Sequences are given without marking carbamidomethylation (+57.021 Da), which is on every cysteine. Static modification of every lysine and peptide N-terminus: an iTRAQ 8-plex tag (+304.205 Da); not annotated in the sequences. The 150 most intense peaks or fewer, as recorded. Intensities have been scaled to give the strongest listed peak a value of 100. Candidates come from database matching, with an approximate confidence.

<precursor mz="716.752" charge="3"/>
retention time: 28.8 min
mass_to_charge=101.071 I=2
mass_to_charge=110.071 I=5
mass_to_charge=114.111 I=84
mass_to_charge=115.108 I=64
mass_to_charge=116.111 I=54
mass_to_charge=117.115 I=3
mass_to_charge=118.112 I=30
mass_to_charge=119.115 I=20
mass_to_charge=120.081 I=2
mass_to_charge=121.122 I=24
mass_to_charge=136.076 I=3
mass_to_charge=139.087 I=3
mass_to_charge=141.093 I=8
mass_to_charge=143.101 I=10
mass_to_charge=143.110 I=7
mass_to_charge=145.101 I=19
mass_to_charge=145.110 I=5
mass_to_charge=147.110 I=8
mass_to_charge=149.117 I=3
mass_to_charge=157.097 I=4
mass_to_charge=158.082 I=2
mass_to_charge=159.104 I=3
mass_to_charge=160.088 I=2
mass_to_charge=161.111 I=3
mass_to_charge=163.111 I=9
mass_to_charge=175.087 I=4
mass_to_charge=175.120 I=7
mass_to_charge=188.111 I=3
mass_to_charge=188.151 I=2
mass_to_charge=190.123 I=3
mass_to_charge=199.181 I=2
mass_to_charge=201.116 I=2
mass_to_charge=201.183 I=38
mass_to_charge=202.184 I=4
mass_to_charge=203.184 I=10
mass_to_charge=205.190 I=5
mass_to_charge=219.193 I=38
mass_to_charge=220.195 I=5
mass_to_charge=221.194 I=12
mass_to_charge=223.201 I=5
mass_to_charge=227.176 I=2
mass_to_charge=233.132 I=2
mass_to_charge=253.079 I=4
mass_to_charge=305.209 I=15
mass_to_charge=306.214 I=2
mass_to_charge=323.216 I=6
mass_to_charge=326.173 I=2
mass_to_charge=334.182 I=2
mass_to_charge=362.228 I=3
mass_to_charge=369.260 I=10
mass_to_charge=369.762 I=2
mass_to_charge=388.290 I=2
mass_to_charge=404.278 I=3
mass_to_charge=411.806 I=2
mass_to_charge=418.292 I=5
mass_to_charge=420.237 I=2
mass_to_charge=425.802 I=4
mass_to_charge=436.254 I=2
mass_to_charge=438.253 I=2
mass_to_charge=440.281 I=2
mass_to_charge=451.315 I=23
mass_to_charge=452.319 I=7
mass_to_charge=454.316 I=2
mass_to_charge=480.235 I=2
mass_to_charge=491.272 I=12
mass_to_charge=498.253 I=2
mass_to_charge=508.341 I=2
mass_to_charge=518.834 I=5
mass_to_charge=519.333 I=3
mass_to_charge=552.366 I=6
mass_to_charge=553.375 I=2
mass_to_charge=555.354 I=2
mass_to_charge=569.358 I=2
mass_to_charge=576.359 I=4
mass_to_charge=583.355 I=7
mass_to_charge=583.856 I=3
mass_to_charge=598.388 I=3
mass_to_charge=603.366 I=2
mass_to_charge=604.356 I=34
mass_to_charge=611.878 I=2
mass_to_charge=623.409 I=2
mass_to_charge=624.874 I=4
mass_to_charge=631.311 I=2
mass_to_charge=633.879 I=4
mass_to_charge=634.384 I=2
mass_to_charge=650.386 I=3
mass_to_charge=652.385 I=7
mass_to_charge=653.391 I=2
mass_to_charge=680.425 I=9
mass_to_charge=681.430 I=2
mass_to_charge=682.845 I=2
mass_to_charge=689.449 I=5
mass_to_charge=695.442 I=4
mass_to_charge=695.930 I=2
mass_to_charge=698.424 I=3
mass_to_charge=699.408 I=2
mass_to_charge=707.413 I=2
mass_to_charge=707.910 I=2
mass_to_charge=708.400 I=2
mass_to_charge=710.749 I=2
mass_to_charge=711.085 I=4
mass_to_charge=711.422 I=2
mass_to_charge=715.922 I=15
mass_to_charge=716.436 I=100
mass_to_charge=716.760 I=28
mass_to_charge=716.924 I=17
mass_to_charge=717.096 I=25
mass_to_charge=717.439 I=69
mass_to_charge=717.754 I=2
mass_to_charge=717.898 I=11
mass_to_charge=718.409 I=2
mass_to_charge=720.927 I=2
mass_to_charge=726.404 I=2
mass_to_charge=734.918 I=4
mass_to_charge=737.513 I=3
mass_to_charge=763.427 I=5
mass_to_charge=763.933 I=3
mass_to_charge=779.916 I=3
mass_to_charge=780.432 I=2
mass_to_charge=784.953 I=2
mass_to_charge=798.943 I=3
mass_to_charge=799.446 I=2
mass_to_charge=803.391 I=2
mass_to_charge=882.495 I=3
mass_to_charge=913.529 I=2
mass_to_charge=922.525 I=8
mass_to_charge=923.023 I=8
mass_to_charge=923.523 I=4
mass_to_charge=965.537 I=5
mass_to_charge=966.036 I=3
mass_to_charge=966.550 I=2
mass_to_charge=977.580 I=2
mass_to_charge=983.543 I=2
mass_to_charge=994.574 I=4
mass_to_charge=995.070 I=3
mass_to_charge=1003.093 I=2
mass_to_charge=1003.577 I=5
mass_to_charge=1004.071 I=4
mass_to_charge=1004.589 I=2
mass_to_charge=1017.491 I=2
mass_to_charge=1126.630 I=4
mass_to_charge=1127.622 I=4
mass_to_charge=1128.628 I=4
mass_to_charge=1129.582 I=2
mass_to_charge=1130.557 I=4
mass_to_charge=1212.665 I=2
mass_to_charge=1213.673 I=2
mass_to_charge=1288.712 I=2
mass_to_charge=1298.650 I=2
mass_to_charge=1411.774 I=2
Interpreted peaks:
tag reporter	114.111
tag reporter	115.108
tag reporter	116.111
tag reporter	117.115
tag reporter	118.112
tag reporter	119.115
tag reporter	121.122
b1^2	369.260
b1^2 M+1	369.762
b2^2	425.802
y1	451.315
y1 M+1	452.319
b3^2	454.316
b4^2	518.834
b4^2 M+1	519.333
y2	552.366
y2 M+1	553.375
b5^2	583.355
b5^2 M+1	583.856
y3	623.409
b6-18^2	624.874
b6^2	633.879
b6^2 M+1	634.384
y4	680.425
y4 M+1	681.430
parent-18^3	710.749
parent-18^3 M+1	711.085
parent-18^3 M+2	711.422
b7-17^2	726.404
b7^2	734.918
b1	737.513
b8^2	763.427
b8^2 M+1	763.933
b9^2	798.943
b9^2 M+1	799.446
y5	882.495
y6-18	965.537
y6	983.543
y9	1298.650
Sequence: KIGEETW[Oxidation]GATK
Match confidence: 90%
Calculated mass: 2147.2354 Da
Matched intensity: 36%
Bonds covered: 10 of 10
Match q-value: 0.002
Measured neutral mass: 2147.234 Da
Stretches of unproven order: none

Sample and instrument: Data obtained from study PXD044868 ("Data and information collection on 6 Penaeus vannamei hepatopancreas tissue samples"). Sample source (organism): Penaeus vannamei. The sample: material: hepatopancreas; treatment: white spot syndrome virus infection; time: 12 h post infection. The proteins were cleaved with trypsin. Recorded on Q Exactive HF.